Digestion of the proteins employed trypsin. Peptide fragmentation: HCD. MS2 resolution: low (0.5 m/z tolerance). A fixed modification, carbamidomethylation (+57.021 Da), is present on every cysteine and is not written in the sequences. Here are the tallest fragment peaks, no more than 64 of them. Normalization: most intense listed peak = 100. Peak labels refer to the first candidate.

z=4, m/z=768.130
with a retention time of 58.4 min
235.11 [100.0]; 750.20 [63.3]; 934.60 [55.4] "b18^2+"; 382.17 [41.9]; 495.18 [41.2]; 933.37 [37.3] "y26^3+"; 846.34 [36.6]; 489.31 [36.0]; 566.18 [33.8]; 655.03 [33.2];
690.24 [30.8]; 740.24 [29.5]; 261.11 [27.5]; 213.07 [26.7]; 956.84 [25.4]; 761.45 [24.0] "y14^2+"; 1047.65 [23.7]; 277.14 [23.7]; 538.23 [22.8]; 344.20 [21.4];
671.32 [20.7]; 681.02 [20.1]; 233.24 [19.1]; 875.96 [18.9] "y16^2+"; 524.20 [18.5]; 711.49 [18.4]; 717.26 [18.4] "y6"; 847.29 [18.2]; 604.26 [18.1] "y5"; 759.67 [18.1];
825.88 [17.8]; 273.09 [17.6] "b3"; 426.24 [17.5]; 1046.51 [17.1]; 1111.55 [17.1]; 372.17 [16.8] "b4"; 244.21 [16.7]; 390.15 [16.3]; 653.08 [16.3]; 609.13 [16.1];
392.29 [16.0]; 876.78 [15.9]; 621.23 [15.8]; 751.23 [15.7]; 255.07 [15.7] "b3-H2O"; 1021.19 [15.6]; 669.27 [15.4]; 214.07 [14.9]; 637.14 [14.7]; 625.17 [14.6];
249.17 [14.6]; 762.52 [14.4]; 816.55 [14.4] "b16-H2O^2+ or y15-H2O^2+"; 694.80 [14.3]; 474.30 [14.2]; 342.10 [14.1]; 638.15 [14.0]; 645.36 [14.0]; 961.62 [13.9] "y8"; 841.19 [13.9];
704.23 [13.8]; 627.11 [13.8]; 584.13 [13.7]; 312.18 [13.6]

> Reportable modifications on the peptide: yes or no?
No reportable modification.

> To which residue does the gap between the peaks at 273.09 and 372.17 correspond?
For a gap of 99.08, the match is valine (V), with residue mass 99.07.

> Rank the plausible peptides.
GTNVQVDSASAECTQTMSGALMLIESLKK - 0.99